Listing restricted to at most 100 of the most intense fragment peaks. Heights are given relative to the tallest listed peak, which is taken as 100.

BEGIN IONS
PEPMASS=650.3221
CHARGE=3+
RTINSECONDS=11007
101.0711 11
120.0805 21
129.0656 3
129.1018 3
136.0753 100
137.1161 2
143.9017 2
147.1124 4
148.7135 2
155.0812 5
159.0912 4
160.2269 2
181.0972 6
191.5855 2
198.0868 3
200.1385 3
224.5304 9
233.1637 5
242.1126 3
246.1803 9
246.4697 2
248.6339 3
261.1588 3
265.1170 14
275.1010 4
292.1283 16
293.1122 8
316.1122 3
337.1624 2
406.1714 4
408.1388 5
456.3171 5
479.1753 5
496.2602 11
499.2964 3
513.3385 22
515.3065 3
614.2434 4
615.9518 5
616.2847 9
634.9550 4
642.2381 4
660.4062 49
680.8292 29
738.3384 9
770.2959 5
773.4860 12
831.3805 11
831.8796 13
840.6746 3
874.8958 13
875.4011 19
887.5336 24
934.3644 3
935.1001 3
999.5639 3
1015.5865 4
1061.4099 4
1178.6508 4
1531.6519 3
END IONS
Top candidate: YEDAYQYQNIFGPLVK picked at isotope +1
Conf.: 0.90
Close rivals: n/a
Theoretical neutral mass: 1946.9414 Da
Bonds covered: 13 of 15
Species: Homo sapiens
Stretches of unproven order: Y1-E2, P13-L14
Interpreted peaks: 147.1124: y1+, 246.1803: y2+, 456.3171: y4+, 513.3385: y5+, 660.4062: y6+, 773.4860: y7+, 887.5336: y8+, 1015.5865: y9+, 1178.6508: y10+, 293.1122: b2+, 408.1388: b3+, 479.1753: b4+, 642.2381: b5+, 770.2959: b6+, 1061.4099: b8+, 129.1018: y1-H2O+, 275.1010: b2-H2O+, 265.1170: a2+, 614.2434: a5+, 155.0812: int(GP), 233.1637: int(IF-CO), 261.1588: int(IF), 292.1283: int(YQ), 316.1122: int(EDA), 406.1714: int(YQN), 101.0711: Imm-Q, 120.0805: Imm-F, 136.0753: Imm-Y

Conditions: Sample origin: Homo sapiens. Conditions of this sample: material: cells; strain: 143B.TK- and its rho0 derivative (mixed); method: SILAC labelling, Q Exactive; silac mix: rho0 cells versus parental 143B.TK- cells; fraction: pH 6. The peptides come from proteins digested with trypsin. Fragmentation mode: HCD.